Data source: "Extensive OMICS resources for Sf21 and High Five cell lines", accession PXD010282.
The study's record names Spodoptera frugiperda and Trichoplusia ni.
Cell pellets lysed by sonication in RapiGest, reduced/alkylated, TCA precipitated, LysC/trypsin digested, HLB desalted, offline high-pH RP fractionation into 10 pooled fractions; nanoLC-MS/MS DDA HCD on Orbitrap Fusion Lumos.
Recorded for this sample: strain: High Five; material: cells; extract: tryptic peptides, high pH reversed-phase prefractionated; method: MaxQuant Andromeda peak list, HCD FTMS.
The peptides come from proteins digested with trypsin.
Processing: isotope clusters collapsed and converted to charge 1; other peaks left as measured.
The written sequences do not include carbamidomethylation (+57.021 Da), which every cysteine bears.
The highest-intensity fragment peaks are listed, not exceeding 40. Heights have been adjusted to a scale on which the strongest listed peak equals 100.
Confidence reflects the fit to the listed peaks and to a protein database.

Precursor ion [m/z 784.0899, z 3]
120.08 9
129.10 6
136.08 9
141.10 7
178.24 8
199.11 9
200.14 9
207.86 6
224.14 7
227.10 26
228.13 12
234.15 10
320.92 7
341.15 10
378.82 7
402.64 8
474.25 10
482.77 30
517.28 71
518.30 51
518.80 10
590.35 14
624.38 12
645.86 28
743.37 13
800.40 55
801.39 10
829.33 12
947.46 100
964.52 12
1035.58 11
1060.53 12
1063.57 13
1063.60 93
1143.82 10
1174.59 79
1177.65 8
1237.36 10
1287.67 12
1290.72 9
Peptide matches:
- LRKPEPENVINIFGPEPWSK [very strong, 99%]
Chemical formula: C109H168N28O30 | Theoretical neutral mass: 2349.2481 Da | Cleavages seen: 10 of 19 | Protein: Glycerophosphodiester phosphodiesterase 1 isoform X1 (LOC113492359, A0A7E5VBH1) | Protein's organism: Trichoplusia ni | Order not shown by the fragments: L1-E5, P6-N8, P15-E16, P17-W18, S19-K20
Matched peaks:
- y2, 234.15
- y4, 517.28
- y6, 743.37
- y7, 800.40
- y8, 947.46
- y9, 1060.53
- y10, 1174.59
- y11, 1287.67
- b5, 624.38
- b8, 964.52
- b8 2+, 482.77
- b9, 1063.60
- b11, 1290.72
- b11 2+, 645.86
- y1-H2O, 129.10
- b8-NH3 2+, 474.25
- internal PE-CO, 199.11
- internal IN-CO, 200.14
- internal PE, 227.10
- internal IN, 228.13
- internal PEN, 341.15
- Imm-F, 120.08